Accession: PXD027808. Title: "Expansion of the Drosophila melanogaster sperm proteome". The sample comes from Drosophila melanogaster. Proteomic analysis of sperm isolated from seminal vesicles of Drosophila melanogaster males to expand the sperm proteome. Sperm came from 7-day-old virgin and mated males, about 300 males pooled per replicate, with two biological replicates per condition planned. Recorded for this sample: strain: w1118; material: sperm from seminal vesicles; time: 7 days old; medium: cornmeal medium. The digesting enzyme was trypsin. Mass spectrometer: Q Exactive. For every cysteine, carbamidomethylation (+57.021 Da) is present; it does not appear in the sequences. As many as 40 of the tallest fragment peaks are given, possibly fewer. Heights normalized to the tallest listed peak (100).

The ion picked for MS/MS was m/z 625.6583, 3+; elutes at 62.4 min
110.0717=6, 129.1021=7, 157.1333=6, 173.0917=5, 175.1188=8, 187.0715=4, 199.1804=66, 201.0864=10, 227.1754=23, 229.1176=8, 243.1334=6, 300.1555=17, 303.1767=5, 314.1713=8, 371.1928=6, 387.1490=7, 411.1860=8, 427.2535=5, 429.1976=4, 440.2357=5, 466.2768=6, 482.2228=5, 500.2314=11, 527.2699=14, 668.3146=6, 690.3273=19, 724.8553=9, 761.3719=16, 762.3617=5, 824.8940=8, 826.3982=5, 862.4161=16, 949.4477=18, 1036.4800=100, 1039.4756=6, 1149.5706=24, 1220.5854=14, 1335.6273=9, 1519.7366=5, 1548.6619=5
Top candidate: IIEAIDAISSTAYSHQR
Match confidence: high
Elemental formula: C81H131N23O28 | Calculated mass: 1873.9534 Da | Share of listed intensity explained: 86% | Cleavages seen: 15 of 16 | Residues whose order the peaks leave open: none
Marked peaks: 110.0717: H immonium; 173.0917: internal TA; 175.1188: y1; 187.0715: internal DA; 199.1804: a2; 201.0864: internal EA; 227.1754: b2; 229.1176: internal ID; 243.1334: internal IE; 300.1555: internal AID; 303.1767: y2; 314.1713: internal IEA; 371.1928: internal AIDA; 427.2535: b4; 429.1976: internal EAID; 440.2357: y3; 527.2699: y4; 668.3146: y12++; 690.3273: y5; 724.8553: y13++; 761.3719: y6; 824.8940: y15++; 862.4161: y7; 949.4477: y8; 1036.4800: y9; 1149.5706: y10; 1220.5854: y11; 1335.6273: y12; 1519.7366: y14